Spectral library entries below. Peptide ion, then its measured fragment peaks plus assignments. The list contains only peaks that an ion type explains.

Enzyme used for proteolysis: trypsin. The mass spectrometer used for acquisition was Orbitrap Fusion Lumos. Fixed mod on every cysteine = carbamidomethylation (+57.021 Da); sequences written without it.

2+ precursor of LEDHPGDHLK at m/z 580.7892
pic 129.103 / 32 <y(1)-H2O+>
pic 130.086 / 12 <y(1)-NH3+>
pic 147.113 / 33 <y(1)+>
pic 260.198 / 10 <y(2)+>
pic 397.257 / 15 <y(3)+>
pic 451.198 / 16 <b(8)++>
pic 467.229 / 19 <a(4)+>
pic 495.223 / 19 <b(4)+>
pic 524.250 / 11 <y(9)++>
pic 648.346 / 14 <y(6)-H2O+>
pic 666.360 / 100 <y(6)+>
pic 764.325 / 24 <b(7)+>
pic 803.426 / 10 <y(7)+>
pic 873.387 / 52 <a(8)+>
pic 901.387 / 38 <b(8)+>
pic 918.445 / 18 <y(8)+>
Estimated probability: 99%

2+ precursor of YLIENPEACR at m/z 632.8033
pic 136.076 / 48 <Y immonium>
pic 175.119 / 15 <y(1)+>
pic 199.181 / 4 <LI-CO internal>
pic 215.139 / 8 <IE-CO internal>
pic 226.082 / 2 <EN-H2O internal>
pic 227.102 / 3 <PE internal>
pic 227.175 / 3 <LI internal>
pic 243.134 / 11 <IE internal>
pic 244.091 / 2 <EN internal>
pic 249.159 / 77 <a(2)+>
pic 259.142 / 2 <b(2)-H2O+>
pic 277.154 / 51 <b(2)+>
pic 298.139 / 3 <PEA internal>
pic 318.123 / 4 <y(2)-NH3+>
pic 335.149 / 4 <y(2)+>
pic 357.177 / 5 <IEN internal>
pic 389.159 / 4 <y(3)-NH3+>
pic 390.238 / 4 <b(3)+>
pic 406.186 / 17 <y(3)+>
pic 535.227 / 5 <y(4)+>
pic 615.255 / 12 <y(5)-NH3+>
pic 729.295 / 15 <y(6)-NH3+>
pic 746.322 / 64 <y(6)+>
pic 857.354 / 12 <y(7)-H2O+>
pic 858.342 / 6 <y(7)-NH3+>
pic 875.361 / 100 <y(7)+>
pic 971.424 / 3 <y(8)-NH3+>
pic 988.445 / 99 <y(8)+>
pic 1101.528 / 13 <y(9)+>
Estimated probability: 99%

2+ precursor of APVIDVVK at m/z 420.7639
pic 129.102 / 27 <y(1)-H2O+>
pic 130.086 / 18 <y(1)-NH3+>
pic 141.102 / 36 <a(2)+>
pic 147.113 / 37 <y(1)+>
pic 169.097 / 29 <b(2)+>
pic 169.134 / 55 <PV-CO internal>
pic 171.149 / 3 <VV-CO internal>
pic 185.165 / 7 <VI-CO internal>
pic 187.108 / 4 <DV-CO internal>
pic 197.129 / 34 <PV internal>
pic 199.144 / 3 <VV internal>
pic 201.124 / 5 <ID-CO internal>
pic 213.160 / 7 <VI internal>
pic 215.103 / 8 <DV internal>
pic 228.171 / 4 <y(2)-H2O+>
pic 229.119 / 8 <ID internal>
pic 246.182 / 32 <y(2)+>
pic 268.167 / 6 <b(3)+>
pic 310.213 / 8 <PVI internal>
pic 314.172 / 8 <DVV internal>
pic 328.187 / 71 <VID internal>
pic 345.250 / 22 <y(3)+>
pic 425.241 / 46 <PVID internal>
pic 427.256 / 31 <VIDV internal>
pic 460.277 / 30 <y(4)+>
pic 524.309 / 29 <PVIDV internal>
pic 573.364 / 100 <y(5)+>
pic 672.427 / 94 <y(6)+>
pic 769.481 / 89 <y(7)+>
Estimated probability: 99%

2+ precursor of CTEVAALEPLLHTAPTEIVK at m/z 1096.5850
pic 262.085 / 27 <b(2)+>
pic 373.120 / 51 <b(3)-H2O+>
pic 391.128 / 70 <b(3)+>
pic 490.194 / 25 <b(4)+>
pic 632.268 / 18 <b(6)+>
pic 633.368 / 15 <PLLHTA internal>
pic 686.406 / 44 <y(6)+>
pic 757.446 / 19 <y(7)+>
pic 858.484 / 40 <y(8)+>
pic 995.547 / 39 <y(9)+>
pic 1318.762 / 100 <y(12)+>
pic 1429.792 / 14 <y(13)-H2O+>
pic 1447.796 / 36 <y(13)+>
pic 1560.870 / 33 <y(14)+>
pic 1631.934 / 33 <y(15)+>
pic 1702.996 / 25 <y(16)+>
Estimated probability: 99%

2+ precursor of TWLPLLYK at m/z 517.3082
pic 130.086 / 5 <y(1)-NH3+>
pic 136.076 / 6 <Y immonium>
pic 147.113 / 15 <y(1)+>
pic 159.092 / 7 <W immonium>
pic 183.149 / 10 <LP-CO internal>
pic 211.144 / 31 <LP internal>
pic 249.160 / 3 <LY-CO internal>
pic 260.139 / 99 <a(2)+>
pic 270.124 / 4 <b(2)-H2O+>
pic 272.176 / 9 <WL-CO internal>
pic 277.155 / 2 <LY internal>
pic 288.135 / 78 <b(2)+>
pic 292.167 / 2 <y(2)-H2O+>
pic 300.170 / 2 <WL internal>
pic 310.176 / 24 <y(2)+>
pic 324.229 / 50 <LPL internal>
pic 401.219 / 2 <b(3)+>
pic 423.261 / 25 <y(3)+>
pic 437.313 / 15 <LPLL internal>
pic 487.292 / 15 <PLLY internal>
pic 536.345 / 7 <y(4)+>
pic 633.397 / 100 <y(5)+>
pic 746.484 / 87 <y(6)+>
pic 932.555 / 5 <y(7)+>
Estimated probability: 99%

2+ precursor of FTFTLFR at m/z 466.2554
pic 120.081 / 77 <F immonium>
pic 175.119 / 15 <y(1)+>
pic 187.144 / 2 <TL-CO internal>
pic 215.138 / 2 <TL internal>
pic 221.129 / 43 <a(2)+>
pic 231.113 / 14 <b(2)-H2O+>
pic 249.124 / 13 <b(2)+>
pic 305.161 / 14 <y(2)-NH3+>
pic 322.188 / 8 <y(2)+>
pic 332.160 / 2 <TFT-H2O internal>
pic 350.171 / 2 <TFT internal>
pic 418.245 / 5 <y(3)-NH3+>
pic 435.271 / 14 <y(3)+>
pic 518.312 / 2 <y(4)-H2O+>
pic 519.291 / 2 <y(4)-NH3+>
pic 536.318 / 42 <y(4)+>
pic 665.374 / 10 <y(5)-H2O+>
pic 683.387 / 100 <y(5)+>
pic 766.419 / 5 <y(6)-H2O+>
pic 784.434 / 46 <y(6)+>
Estimated probability: 99%